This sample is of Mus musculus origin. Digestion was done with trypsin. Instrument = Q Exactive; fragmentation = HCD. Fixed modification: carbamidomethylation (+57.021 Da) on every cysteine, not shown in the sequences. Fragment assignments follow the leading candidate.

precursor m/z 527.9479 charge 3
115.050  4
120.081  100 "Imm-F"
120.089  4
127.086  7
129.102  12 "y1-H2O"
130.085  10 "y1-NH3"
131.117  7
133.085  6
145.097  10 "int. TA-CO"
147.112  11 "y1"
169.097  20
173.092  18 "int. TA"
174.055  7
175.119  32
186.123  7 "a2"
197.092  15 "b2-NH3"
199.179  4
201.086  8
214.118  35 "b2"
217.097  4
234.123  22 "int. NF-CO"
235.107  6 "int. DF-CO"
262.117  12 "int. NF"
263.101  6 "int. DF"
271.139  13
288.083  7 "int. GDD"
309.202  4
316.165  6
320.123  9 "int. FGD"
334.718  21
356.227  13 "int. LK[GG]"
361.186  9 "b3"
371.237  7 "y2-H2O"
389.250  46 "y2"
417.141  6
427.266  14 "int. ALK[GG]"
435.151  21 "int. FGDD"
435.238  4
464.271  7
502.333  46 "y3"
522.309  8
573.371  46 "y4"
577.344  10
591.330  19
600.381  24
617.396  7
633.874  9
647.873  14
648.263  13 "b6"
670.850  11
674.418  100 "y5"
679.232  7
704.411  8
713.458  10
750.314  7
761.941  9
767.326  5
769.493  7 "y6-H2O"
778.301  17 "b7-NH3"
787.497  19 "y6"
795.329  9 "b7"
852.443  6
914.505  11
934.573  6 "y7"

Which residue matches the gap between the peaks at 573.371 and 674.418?
With a residue mass of 101.048, threonine (T) matches the gap of 101.047.

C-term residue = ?
K = lysine.

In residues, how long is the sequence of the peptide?
The peptide has 13 residues.

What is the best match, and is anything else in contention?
{"VNFGDDFLTALK[GG]K": 0.99}

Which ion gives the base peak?
The peak at m/z 674.418 is assigned to y5, which represents the last 5 residues (TALKK), charge 1+.

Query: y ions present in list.
y1, y2, y3, y4, y5, y6 and y7.